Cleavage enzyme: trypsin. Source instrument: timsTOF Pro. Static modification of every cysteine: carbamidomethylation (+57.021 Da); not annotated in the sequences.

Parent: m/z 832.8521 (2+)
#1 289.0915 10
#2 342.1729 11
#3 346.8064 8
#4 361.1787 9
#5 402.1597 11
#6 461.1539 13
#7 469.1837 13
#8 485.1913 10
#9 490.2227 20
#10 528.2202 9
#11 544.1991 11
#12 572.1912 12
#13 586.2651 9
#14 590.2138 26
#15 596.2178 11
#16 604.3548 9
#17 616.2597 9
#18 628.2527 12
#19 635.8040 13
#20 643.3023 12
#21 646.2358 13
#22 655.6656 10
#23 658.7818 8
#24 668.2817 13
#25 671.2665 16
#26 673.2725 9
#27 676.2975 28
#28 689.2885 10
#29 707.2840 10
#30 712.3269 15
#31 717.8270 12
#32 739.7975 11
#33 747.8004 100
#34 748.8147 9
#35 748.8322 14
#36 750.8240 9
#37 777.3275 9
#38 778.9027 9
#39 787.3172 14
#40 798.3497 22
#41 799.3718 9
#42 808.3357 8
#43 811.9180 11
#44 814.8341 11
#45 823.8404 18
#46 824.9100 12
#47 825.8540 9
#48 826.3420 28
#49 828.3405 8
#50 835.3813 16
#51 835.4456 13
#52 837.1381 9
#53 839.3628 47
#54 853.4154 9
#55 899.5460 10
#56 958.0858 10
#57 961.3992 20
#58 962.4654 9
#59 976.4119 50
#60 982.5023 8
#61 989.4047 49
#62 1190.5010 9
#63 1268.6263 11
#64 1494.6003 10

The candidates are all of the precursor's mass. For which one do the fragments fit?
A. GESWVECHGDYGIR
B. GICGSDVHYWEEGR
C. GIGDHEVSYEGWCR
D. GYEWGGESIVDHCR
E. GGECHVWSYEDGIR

GICGSDVHYWEEGR, option B.

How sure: 0.99
Marked peaks: 361.1787 -> y3, 490.2227 -> y4, 590.2138 -> b6, 658.7818 -> y11-H2O^2, 671.2665 -> b7-H2O, 676.2975 -> y5, 689.2885 -> b7, 747.8004 -> y12^2, 798.3497 -> a8, 808.3357 -> b8-H2O, 823.8404 -> parent-H2O^2, 826.3420 -> b8, 839.3628 -> y6, 976.4119 -> y7, 989.4047 -> b9, 1190.5010 -> y9, 1494.6003 -> y12